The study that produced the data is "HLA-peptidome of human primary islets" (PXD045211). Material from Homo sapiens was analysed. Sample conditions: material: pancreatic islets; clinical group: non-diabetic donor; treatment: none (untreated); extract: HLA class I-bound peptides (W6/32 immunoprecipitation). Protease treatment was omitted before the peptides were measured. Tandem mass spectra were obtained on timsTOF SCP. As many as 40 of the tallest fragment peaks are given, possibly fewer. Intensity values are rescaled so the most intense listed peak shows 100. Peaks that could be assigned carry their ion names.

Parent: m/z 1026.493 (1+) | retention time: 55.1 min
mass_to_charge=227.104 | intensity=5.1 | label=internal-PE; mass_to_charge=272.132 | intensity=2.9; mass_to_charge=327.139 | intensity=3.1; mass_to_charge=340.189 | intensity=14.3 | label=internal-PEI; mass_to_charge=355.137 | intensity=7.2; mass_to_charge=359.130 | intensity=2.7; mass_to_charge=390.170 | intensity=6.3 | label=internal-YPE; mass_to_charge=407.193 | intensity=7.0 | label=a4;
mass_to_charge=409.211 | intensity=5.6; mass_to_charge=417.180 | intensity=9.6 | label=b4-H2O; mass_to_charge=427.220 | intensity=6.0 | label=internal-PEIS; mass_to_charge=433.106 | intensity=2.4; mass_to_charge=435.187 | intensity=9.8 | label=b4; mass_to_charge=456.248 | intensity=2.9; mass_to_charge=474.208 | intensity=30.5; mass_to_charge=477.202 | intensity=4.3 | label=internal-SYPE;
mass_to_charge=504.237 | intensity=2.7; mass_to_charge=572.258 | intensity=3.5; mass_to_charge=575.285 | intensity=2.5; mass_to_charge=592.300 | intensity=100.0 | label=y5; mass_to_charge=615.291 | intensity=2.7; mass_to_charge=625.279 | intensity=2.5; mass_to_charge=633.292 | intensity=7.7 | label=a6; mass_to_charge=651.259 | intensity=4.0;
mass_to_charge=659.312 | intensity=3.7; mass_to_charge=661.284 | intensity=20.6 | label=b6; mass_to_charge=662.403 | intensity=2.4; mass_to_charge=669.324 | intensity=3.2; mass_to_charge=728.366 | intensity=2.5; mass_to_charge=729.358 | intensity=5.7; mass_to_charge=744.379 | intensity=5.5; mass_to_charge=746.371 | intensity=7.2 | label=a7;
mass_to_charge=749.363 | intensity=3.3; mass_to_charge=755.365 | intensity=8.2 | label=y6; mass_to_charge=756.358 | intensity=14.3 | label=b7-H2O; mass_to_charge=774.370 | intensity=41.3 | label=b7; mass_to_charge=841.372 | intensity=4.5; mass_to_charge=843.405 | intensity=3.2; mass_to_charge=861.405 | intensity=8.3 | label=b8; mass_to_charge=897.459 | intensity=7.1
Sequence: SPSYPEISF
Assignment confidence: 0.99
Other candidates: none
Formula: C48H67N9O16
Share of listed intensity explained: 70%
Bond coverage: 5 of 8
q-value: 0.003
Protein match: COMM domain-containing protein 3 (COMMD3, Q9UBI1)
Residues: 160-168
Species: Homo sapiens
Neutral mass: 1025.486 Da
Order not fixed by the main ion series: S1-S3, P5-E6